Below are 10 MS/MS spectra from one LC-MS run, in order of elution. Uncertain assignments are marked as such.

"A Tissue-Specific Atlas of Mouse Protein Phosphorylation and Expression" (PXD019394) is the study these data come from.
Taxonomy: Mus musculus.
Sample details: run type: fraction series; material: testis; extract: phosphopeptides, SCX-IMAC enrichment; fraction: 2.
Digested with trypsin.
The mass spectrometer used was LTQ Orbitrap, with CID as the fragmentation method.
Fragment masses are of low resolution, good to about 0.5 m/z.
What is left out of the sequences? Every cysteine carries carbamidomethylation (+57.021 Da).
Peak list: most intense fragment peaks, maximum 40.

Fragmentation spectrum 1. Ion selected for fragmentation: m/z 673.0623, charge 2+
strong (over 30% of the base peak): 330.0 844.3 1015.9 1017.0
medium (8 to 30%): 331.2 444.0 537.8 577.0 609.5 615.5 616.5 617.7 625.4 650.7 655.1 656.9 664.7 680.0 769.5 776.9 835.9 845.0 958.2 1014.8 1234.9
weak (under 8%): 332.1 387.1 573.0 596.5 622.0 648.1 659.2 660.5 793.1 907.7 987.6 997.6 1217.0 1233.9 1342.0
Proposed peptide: no reliable match

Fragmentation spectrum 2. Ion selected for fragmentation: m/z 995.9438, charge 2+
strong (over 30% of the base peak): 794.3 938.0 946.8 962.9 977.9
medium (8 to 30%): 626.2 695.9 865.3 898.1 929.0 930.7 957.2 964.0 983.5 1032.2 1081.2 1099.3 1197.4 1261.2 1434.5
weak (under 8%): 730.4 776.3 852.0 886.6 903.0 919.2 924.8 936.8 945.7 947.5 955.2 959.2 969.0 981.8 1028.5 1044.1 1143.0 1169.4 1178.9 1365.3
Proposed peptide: ILDTSSLT(ph)QSAPAS(ph)PTNK
Confidence: 30%
Close rivals: ILDTSSLTQS(ph)APAS(ph)PTNK (30%); ILDTSS(ph)LTQSAPAS(ph)PTNK (5%); ILDTS(ph)SLTQSAPAS(ph)PTNK (5%)
Localization is not certain.
Assignments (best match):
- 626.2: y5
- 794.3: y7 +PA
- 865.3: y8 +A
- 730.4: b7
- 1197.4: b11
- 1028.5: b10-H3PO4
- 1434.5: b14-H3PO4
- 946.8: p-H3PO4^2

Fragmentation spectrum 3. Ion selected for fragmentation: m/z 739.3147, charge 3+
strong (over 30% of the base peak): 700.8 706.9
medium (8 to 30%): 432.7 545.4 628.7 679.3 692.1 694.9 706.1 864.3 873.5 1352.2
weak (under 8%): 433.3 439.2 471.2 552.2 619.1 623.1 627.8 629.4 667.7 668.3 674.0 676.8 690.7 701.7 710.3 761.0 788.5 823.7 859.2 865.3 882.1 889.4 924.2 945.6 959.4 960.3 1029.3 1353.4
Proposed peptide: NPQMPQYTS(ph)PQPGSALS(ph)PR
Confidence: 98%
Close rivals: none in contention
Assignments:
- 439.2: y3 +S(ph)PR
- 552.2: y4 +L
- 623.1: y5 +A
- 710.3: y6 +S
- 864.3: y8 +PG
- 432.7: y8^2
- 545.4: y10^2 +PQ
- 628.7: y11^2 +S(ph)
- 679.3: y12^2 +T
- 761.0: y13^2 +Y
- 873.5: y15^2 +PQ
- 471.2: b4
- 859.2: b7 +PQY
- 960.3: b8 +T
- 1352.2: b11 +S(ph)PQ
- 889.4: b16^2
- 1029.3: b9-H3PO4
- 627.8: b11-H3PO4^2
- 667.7: b11-H2O^2
- 823.7: b15-H2O^2
- 706.9: p-H3PO4^3
- 865.3: y8 isotope
- 1353.4: b11 isotope

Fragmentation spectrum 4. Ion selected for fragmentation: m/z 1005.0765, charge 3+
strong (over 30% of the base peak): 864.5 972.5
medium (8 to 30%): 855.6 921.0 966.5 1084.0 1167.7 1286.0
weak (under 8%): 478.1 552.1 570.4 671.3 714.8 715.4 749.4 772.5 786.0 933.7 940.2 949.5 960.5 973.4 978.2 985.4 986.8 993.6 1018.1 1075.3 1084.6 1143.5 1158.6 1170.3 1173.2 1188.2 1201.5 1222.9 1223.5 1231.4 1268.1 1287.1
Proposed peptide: (pyro)-QS(ph)SGEQS(ph)PDGGLPSDSSDGQGERPLNLR
Confidence: 45%
Close rivals: (pyro)-QSS(ph)GEQS(ph)PDGGLPSDSSDGQGERPLNLR (45%)
Localization is not certain.
Assignments (best match):
- 570.4: y10^2
- 772.5: y14^2
- 864.5: y16^2 +PS
- 921.0: y17^2 +L
- 949.5: y18^2 +G
- 978.2: y19^2 +G
- 1084.0: y21^2 +PD
- 1167.7: y22^2 +S(ph)
- 552.1: b5
- 1173.2: b11
- 966.5: b19^2
- 855.6: y16-H2O^2
- 1075.3: b11-H3PO4
- 972.5: p-H3PO4^3

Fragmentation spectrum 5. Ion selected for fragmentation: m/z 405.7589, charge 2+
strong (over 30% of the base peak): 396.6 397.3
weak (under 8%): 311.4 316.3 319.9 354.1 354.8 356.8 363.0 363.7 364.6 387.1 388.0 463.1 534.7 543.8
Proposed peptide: none found

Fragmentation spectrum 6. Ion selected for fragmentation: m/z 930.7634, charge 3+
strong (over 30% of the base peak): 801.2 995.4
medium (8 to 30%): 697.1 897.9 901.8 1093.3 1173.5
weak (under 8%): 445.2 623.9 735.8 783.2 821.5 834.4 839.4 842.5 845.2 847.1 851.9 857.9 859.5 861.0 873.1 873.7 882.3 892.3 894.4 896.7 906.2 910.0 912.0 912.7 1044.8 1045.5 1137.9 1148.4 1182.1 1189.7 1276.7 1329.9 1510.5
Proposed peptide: ESEVCPVPTNS(ph)PS(ph)PPPLPPPPPLPK
Confidence: 90%
Close rivals: none in contention
Assignments:
- 842.5: y8
- 623.9: y12^2
- 839.4: y15^2 +S(ph)PS(ph)
- 896.7: y16^2 +N
- 995.4: y18^2 +PT
- 1093.3: y20^2 +PV
- 1173.5: y21^2 +C
- 445.2: b4
- 801.2: b7 +CPV
- 897.9: y17-H3PO4^2
- 861.0: b15-H2O^2

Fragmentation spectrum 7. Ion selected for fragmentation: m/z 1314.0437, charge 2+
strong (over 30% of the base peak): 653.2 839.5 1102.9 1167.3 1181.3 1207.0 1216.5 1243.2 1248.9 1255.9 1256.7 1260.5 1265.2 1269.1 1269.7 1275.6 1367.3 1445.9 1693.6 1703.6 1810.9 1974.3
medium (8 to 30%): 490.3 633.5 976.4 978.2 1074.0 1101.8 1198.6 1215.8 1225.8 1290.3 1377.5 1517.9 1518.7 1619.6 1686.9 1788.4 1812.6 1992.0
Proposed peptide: (ac)-SDLGSEELEEEGENDLGEYEGER
Confidence: 60%
Close rivals: none in contention
Assignments:
- 490.3: y4
- 653.2: y5 +Y
- 839.5: y7 +GE
- 1181.3: y10 +NDL
- 1367.3: y12 +GE
- 1260.5: b11
- 1788.4: b16

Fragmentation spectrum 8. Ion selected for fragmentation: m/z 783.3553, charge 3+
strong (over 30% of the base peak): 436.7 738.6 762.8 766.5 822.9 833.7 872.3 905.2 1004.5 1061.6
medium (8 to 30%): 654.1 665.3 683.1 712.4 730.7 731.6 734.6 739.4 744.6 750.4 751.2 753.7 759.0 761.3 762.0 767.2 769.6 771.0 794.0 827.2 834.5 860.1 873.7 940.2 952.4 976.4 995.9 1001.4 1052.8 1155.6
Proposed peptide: (ac)-ALNGADVDDFTWEPPTEAETK
Confidence: 85%
Close rivals: none in contention
Assignments:
- 872.3: y8
- 436.7: y8^2
- 1001.4: y9 +E
- 833.7: y14^2
- 976.4: y17^2 +ADV
- 1004.5: y18^2 +G
- 1061.6: y19^2 +N
- 738.6: b13^2
- 665.3: b7-H2O or b12-H2O^2

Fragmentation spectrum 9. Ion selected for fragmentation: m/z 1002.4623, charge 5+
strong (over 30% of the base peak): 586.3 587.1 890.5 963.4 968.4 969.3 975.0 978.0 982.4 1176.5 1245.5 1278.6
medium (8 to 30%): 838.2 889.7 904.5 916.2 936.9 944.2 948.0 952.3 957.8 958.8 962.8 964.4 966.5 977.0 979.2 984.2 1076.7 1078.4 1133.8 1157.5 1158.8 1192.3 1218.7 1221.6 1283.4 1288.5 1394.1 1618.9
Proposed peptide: none found

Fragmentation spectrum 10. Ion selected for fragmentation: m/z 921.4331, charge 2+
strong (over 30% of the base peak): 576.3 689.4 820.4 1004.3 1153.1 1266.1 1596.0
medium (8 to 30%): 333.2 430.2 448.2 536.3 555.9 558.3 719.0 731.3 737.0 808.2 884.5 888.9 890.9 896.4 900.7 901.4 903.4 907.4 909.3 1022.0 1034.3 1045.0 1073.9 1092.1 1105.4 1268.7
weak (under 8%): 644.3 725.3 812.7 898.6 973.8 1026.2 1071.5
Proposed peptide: (ac)-SDEVTYATLMLQDSAR
Confidence: 99%
Close rivals: none in contention
Assignments:
- 333.2: y3 +SAR
- 448.2: y4 +D
- 576.3: y5 +Q
- 689.4: y6 +L
- 820.4: y7 +M
- 1034.3: y9 +TL
- 1105.4: y10 +A
- 1268.7: y11 +Y
- 737.0: b6
- 808.2: b7 +A
- 909.3: b8 +T
- 1153.1: b10 +LM
- 430.2: y4-H2O
- 555.9: b5-H2O
- 719.0: b6-H2O
- 1004.3: b9-H2O